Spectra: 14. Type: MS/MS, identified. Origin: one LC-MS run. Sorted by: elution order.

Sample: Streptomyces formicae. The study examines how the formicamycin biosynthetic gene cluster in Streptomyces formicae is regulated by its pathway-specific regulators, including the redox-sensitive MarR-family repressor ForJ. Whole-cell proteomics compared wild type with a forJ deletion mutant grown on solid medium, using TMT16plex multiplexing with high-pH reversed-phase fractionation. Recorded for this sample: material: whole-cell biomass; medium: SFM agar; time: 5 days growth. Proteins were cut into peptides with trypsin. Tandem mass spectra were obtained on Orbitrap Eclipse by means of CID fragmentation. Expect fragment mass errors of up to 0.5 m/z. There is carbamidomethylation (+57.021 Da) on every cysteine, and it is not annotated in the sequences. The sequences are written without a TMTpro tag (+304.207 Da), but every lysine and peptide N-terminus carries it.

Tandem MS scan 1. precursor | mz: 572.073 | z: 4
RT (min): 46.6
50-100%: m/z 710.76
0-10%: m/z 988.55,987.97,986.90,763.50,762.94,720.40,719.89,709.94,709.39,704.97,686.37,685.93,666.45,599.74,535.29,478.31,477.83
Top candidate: NRGEYYEDAKK (very likely, 90%)
Formula: C83[13C]21H164N20[15N]6O30
Matched intensity: 10%
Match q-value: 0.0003
Protein match: FAD-binding protein (KY5_6674, A0A291QJE3)
Observed mass: 2284.263 Da
What each peak is:
m/z 477.83: y3++
m/z 666.45: b8++

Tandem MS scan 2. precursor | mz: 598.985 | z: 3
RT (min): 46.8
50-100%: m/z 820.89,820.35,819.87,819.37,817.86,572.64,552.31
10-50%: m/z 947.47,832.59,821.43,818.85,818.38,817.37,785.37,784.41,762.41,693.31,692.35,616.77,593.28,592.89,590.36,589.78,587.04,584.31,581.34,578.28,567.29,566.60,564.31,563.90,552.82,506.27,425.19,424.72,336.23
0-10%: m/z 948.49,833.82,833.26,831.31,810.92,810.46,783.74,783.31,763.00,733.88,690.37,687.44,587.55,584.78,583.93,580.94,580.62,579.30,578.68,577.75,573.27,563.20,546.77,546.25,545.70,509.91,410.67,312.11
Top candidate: GASGDRYPGLTSGPR (near certain, 99%)
Formula: C70[13C]7H124N22[15N]2O25
Matched intensity: 27%
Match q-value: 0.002
Protein match: Methionine ABC transporter ATP-binding protein (KY5_2879c, A0A291Q8T1)
Observed mass: 1793.933 Da
What each peak is:
m/z 312.11: y3-NH3+
m/z 424.72: b6++
m/z 506.27: b7++
m/z 552.31: y10++
m/z 593.28: p-H2O+++
m/z 687.44: y7+
m/z 690.37: b11++
m/z 692.35: b5+
m/z 693.31: b5+ 13C
m/z 733.88: b12++
m/z 762.41: b13++
m/z 784.41: y8+
m/z 785.37: y8+ 13C
m/z 810.92: b14++
m/z 947.47: y9+
m/z 948.49: y9+ 13C

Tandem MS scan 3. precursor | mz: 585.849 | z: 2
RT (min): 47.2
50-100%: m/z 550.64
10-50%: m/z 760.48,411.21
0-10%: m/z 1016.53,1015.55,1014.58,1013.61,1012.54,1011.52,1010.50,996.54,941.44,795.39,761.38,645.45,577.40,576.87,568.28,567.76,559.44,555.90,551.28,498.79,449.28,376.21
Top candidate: AGLVDHVR (near certain, 98%)
Formula: C45[13C]7H88N14[15N]2O14
Matched intensity: 30%
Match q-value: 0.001
Protein match: AAA+ ATPase domain-containing protein (KY5_5107c, A0A291QFB1)
Observed mass: 1169.683 Da
What each peak is:
m/z 376.21: b1+
m/z 411.21: y3+
m/z 576.87: p-H2O++
m/z 760.48: b5+
m/z 761.38: b5+ 13C
m/z 795.39: y7+
m/z 996.54: b7+

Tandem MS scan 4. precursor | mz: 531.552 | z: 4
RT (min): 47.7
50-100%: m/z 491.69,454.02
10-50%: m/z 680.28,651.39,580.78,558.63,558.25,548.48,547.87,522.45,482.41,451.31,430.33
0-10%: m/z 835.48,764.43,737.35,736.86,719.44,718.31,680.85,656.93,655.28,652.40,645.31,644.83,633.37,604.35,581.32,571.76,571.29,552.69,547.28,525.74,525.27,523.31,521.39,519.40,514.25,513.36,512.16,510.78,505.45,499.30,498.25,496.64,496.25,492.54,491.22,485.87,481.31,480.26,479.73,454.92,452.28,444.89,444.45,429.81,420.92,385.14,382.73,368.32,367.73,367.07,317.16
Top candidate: RYNEGVHQAIEAK (near certain, 98%)
Formula: C81[13C]14H153N23[15N]4O27
Matched intensity: 62%
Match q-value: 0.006
Protein match: Protein translocase subunit SecA (secA, A0A291QH65)
Observed mass: 2122.179 Da
What each peak is:
m/z 430.33: b8+++
m/z 451.31: y1+
m/z 452.28: y1+ 13C
m/z 454.02: b9+++
m/z 482.41: y6++
m/z 491.69: b10+++
m/z 522.45: y2+
m/z 523.31: y2+ 13C
m/z 558.25: b12+++
m/z 580.78: b7++
m/z 651.39: y3+
m/z 652.40: y3+ 13C
m/z 680.28: b9++
m/z 764.43: y4+
m/z 835.48: y5+

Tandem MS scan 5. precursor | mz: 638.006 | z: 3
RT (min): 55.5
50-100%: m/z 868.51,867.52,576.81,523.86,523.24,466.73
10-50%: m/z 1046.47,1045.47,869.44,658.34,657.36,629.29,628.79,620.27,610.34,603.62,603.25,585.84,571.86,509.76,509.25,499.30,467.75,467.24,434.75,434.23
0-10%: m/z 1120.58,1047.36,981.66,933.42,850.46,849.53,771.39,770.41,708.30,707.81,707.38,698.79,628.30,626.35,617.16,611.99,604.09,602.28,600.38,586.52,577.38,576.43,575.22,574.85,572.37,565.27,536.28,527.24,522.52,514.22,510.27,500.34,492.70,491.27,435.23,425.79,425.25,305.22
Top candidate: HGCGTDIPLGTPVAGR (near certain, 99%)
Formula: C75[13C]7H135N23[15N]2O25S
Matched intensity: 35%
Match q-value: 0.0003
Protein match: Siderophore biosynthesis non-ribosomal peptide synthetase modules (KY5_3423, A0A291Q9R1)
Observed mass: 1910.996 Da
What each peak is:
m/z 434.23: y9++
m/z 466.73: b6++
m/z 499.30: y5+ or b2+
m/z 523.24: b7++
m/z 571.86: b8++
m/z 600.38: y6+
m/z 628.79: b9++
m/z 657.36: y7+
m/z 658.34: y7+ 13C
m/z 770.41: y8+
m/z 849.53: y9-H2O+
m/z 867.52: y9+
m/z 1045.47: b7+

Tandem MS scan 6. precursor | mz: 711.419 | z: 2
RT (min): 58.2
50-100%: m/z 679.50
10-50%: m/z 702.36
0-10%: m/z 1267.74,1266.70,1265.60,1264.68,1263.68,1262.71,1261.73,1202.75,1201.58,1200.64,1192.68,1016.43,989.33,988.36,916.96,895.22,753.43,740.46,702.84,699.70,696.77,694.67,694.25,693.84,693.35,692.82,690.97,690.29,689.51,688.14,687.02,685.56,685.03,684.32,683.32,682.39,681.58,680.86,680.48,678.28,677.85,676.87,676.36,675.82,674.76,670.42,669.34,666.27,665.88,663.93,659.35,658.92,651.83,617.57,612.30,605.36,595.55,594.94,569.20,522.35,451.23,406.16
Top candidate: TYLAM[Oxidation]AK (very likely, 90%)
Formula: C52[13C]14H110N10[15N]4O17S
Matched intensity: 9%
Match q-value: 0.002
Observed mass: 1420.823 Da
What each peak is:
m/z 451.23: y1+
m/z 682.39: b3+
m/z 683.32: b3+ 13C
m/z 702.36: p-H2O++
m/z 753.43: b4+
m/z 1016.43: y6+

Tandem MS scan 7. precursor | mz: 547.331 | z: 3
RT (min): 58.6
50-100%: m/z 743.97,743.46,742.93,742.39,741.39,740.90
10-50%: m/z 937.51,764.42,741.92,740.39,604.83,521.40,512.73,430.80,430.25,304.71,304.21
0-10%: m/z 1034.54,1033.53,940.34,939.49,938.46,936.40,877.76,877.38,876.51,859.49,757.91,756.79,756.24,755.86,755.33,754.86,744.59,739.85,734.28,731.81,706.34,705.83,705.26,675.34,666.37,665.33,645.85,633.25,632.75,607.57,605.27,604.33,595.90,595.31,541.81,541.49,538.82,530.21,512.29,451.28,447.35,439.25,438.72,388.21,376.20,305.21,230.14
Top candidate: AAFAVPGDRK (very likely, 90%)
Formula: C62[13C]14H124N16[15N]4O19
Matched intensity: 10%
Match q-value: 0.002
Protein match: asparagine synthase (glutamine-hydrolyzing) (KY5_0162c, A0A291Q0G2)
Observed mass: 1638.971 Da
What each peak is:
m/z 304.21: y2++
m/z 376.20: b1+
m/z 438.72: y5++
m/z 447.35: b2+
m/z 451.28: y1+
m/z 595.31: b9++
m/z 665.33: b4+
m/z 764.42: b5+
m/z 876.51: y5+
m/z 877.38: y5+ 13C
m/z 1033.53: b8+

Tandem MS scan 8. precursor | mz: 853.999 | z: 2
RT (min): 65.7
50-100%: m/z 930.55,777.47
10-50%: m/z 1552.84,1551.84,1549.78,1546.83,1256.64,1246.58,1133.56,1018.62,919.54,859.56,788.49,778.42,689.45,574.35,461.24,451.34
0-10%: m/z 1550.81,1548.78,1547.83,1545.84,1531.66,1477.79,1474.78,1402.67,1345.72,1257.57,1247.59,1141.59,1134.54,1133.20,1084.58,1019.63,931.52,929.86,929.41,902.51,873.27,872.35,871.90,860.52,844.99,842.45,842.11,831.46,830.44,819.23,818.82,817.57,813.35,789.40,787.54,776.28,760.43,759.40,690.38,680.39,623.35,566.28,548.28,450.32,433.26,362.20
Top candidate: GVIDVAAPGGDK (near certain, 99%)
Formula: C63[13C]14H129N15[15N]4O23
Matched intensity: 80%
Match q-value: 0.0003
Protein match: Secreted subtilisin-like protease (KY5_1731, A0A291Q4X0)
Observed mass: 1705.983 Da
What each peak is:
m/z 362.20: b1+
m/z 451.34: y1+
m/z 461.24: b2+
m/z 566.28: y2+
m/z 574.35: b3+
m/z 623.35: y3+
m/z 680.39: y4+
m/z 689.45: b4+
m/z 690.38: b4+ 13C
m/z 759.40: y5-H2O+
m/z 777.47: y5+
m/z 778.42: y5+ 13C
m/z 788.49: b5+
m/z 789.40: b5+ 13C
m/z 830.44: y6-H2O+
m/z 844.99: p-H2O++
m/z 859.56: b6+
m/z 860.52: b6+ 13C
m/z 919.54: y7+
m/z 930.55: b7+
m/z 931.52: b7+ 13C
m/z 1018.62: y8+
m/z 1019.63: y8+ 13C
m/z 1133.56: y9+
m/z 1134.54: y9+ 13C
m/z 1141.59: b10+
m/z 1246.58: y10+
m/z 1247.59: y10+ 13C
m/z 1256.64: b11+
m/z 1257.57: b11+ 13C
m/z 1345.72: y11+

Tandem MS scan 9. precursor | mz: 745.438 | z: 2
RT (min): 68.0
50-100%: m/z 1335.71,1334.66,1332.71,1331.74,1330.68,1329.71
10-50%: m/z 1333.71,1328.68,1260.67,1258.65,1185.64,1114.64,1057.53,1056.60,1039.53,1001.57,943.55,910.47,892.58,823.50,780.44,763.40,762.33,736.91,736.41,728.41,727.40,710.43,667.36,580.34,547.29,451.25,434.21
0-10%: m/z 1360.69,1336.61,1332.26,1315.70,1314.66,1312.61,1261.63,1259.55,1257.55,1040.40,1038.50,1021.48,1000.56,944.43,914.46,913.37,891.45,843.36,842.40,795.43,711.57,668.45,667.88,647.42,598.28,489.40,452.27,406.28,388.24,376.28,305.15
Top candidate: ELYLSEK (near certain, 99%)
Formula: C56[13C]14H114N10[15N]4O20
Matched intensity: 39%
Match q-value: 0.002
Observed mass: 1488.861 Da
What each peak is:
m/z 406.28: a1+
m/z 434.21: b1+
m/z 451.25: y1+
m/z 452.27: y1+ 13C
m/z 547.29: b2+
m/z 580.34: y2+
m/z 667.36: y3+
m/z 710.43: b3+
m/z 711.57: b3+ 13C
m/z 736.41: p-H2O++
m/z 763.40: y4-NH3+
m/z 780.44: y4+
m/z 795.43: a4+
m/z 823.50: b4+
m/z 892.58: b5-H2O+
m/z 910.47: b5+
m/z 943.55: y5+
m/z 944.43: y5+ 13C
m/z 1021.48: b6-H2O+
m/z 1038.50: y6-H2O+
m/z 1039.53: b6+
m/z 1040.40: b6+ 13C
m/z 1056.60: y6+
m/z 1057.53: y6+ 13C

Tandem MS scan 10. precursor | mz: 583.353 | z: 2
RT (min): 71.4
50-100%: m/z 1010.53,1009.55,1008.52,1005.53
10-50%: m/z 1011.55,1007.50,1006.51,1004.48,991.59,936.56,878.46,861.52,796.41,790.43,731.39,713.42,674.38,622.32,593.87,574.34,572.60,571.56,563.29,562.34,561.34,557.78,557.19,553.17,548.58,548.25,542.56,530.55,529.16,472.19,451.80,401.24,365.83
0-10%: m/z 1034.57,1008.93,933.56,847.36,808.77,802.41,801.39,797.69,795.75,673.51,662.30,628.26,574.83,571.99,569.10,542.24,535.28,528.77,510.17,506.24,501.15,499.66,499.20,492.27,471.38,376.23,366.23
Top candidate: AGQLGFLR (very likely, 90%)
Formula: C47[13C]7H89N13[15N]2O13
Matched intensity: 16%
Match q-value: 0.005
Protein match: 3-oxoacyl-[acyl-carrier protein] reductase (KY5_7689, A0A291QMF9)
Observed mass: 1164.691 Da
What each peak is:
m/z 376.23: b1+
m/z 492.27: y4+
m/z 561.34: b3+
m/z 574.34: p-H2O++
m/z 674.38: b4+
m/z 713.42: b5-H2O+
m/z 731.39: b5+
m/z 790.43: y7+
m/z 878.46: b6+
m/z 991.59: b7+

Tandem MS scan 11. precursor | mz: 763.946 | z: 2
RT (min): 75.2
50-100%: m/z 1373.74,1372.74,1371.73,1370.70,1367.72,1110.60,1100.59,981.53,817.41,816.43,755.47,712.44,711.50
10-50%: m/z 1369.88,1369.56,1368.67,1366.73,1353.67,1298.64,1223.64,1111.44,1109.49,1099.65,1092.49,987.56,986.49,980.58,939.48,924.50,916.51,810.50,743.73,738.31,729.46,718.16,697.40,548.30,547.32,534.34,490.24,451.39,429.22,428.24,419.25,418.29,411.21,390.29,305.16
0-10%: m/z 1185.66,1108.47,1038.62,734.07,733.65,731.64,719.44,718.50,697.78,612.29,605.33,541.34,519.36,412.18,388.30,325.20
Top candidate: LEGPDVALPGVR (near certain, 99%)
Formula: C62[13C]7H116N16[15N]2O20
Matched intensity: 24%
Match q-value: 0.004
Protein match: Tyrosine specific protein phosphatases domain-containing protein (KY5_7145c, A0A291QL24)
Observed mass: 1525.877 Da
What each peak is:
m/z 390.29: a1+
m/z 411.21: y4-NH3+
m/z 418.29: b1+
m/z 419.25: b1+ 13C
m/z 428.24: y4+
m/z 519.36: a2+
m/z 541.34: y5+
m/z 547.32: b2+
m/z 548.30: b2+ 13C
m/z 612.29: y6+
m/z 711.50: y7+
m/z 816.43: b5+
m/z 980.58: y10+
m/z 986.49: b7+
m/z 1099.65: b8+
m/z 1109.49: y11+

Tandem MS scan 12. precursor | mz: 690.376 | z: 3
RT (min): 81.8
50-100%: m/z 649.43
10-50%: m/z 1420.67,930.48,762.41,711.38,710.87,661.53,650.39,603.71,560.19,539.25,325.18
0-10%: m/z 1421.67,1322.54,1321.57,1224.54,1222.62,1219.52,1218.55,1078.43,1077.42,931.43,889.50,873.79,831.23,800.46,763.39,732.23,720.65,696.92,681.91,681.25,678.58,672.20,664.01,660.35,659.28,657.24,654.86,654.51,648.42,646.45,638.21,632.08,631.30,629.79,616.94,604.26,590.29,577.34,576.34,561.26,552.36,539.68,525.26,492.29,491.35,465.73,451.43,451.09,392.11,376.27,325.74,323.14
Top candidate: WVGDPAFEDVPTK (near certain, 99%)
Formula: C84[13C]14H147N17[15N]4O27
Matched intensity: 70%
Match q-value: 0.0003
Protein match: Glutathione hydrolase proenzyme (KY5_6696, A0A291QJS0)
Observed mass: 2068.106 Da
What each peak is:
m/z 325.18: y3++
m/z 451.43: y1+
m/z 491.35: b1+
m/z 492.29: b1+ 13C
m/z 539.25: b7++
m/z 552.36: y2+
m/z 590.29: b2+
m/z 603.71: b8++
m/z 631.30: y3-H2O+
m/z 649.43: y3+
m/z 650.39: y3+ 13C
m/z 661.53: b9++
m/z 710.87: b10++
m/z 762.41: b4+
m/z 763.39: b4+ 13C
m/z 930.48: b6+
m/z 931.43: b6+ 13C
m/z 1077.42: b7+
m/z 1078.43: b7+ 13C
m/z 1321.57: b9+
m/z 1322.54: b9+ 13C
m/z 1420.67: b10+
m/z 1421.67: b10+ 13C

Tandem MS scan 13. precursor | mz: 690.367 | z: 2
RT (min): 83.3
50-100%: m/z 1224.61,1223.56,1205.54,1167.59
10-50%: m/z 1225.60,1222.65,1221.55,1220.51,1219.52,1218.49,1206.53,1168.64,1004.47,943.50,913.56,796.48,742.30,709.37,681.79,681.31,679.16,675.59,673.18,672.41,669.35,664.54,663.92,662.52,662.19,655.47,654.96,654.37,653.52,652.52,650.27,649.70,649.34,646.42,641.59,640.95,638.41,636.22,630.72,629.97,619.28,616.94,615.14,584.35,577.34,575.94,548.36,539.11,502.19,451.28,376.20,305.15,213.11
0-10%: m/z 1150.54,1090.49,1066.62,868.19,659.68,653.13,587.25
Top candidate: AYVASFFDR (near certain, 99%)
Formula: C59[13C]7H95N13[15N]2O17
Matched intensity: 19%
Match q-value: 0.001
Protein match: Putative esterase (KY5_5204c, A0A291QF42)
Observed mass: 1378.719 Da
What each peak is:
m/z 376.20: b1+
m/z 539.11: b2+
m/z 584.35: y4+
m/z 638.41: b3+
m/z 681.31: p-H2O++
m/z 709.37: b4+
m/z 742.30: y6+
m/z 796.48: b5+
m/z 943.50: b6+
m/z 1004.47: y8+
m/z 1090.49: b7+
m/z 1205.54: b8+
m/z 1206.53: b8+ 13C

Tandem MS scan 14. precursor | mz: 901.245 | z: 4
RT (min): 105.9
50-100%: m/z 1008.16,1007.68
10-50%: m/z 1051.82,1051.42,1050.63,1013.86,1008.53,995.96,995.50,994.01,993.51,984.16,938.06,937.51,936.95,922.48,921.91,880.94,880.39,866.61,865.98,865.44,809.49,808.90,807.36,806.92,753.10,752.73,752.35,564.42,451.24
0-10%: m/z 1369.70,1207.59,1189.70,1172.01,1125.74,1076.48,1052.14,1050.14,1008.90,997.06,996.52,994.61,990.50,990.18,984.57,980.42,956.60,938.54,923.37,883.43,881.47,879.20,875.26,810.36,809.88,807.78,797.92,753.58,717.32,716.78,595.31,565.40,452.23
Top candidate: NLEQTGEIADGALLIFPAAEHLEETALK (very likely, 90%)
Formula: C149[13C]14H263N35[15N]4O51
Matched intensity: 34%
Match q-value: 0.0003
Protein match: Putative ATP/GTP-binding protein (KY5_1502c, A0A291Q429)
Observed mass: 3600.951 Da
What each peak is:
m/z 451.24: y1+
m/z 452.23: y1+ 13C
m/z 564.42: y2+
m/z 565.40: y2+ 13C
m/z 752.35: b12++
m/z 806.92: y12++
m/z 808.90: b13++
m/z 865.44: y5+ or b14++
m/z 880.94: y13++
m/z 922.48: b15++
m/z 937.51: y14++
m/z 984.57: y15-H2O++
m/z 994.01: y15++
m/z 995.50: b16++
m/z 1050.14: y16++
m/z 1076.48: b7+
m/z 1189.70: b8+